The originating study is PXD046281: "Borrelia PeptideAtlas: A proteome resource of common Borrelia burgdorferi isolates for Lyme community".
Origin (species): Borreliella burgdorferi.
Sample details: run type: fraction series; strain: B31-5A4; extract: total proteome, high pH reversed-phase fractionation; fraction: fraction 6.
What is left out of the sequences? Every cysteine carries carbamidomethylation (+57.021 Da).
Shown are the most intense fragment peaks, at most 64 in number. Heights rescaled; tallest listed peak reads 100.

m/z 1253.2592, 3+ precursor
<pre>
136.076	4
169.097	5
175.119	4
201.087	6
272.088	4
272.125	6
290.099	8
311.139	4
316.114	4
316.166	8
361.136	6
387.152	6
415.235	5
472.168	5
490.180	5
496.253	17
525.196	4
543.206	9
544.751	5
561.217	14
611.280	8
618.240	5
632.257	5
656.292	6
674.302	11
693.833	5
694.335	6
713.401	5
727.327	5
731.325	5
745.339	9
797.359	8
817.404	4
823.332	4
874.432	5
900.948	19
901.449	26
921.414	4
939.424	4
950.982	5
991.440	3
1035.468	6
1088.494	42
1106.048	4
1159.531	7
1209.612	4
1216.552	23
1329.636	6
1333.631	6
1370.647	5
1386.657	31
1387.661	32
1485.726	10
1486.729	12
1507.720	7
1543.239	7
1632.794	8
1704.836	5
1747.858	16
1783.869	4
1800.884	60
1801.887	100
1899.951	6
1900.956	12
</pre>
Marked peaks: nothing assigned
ID: unidentified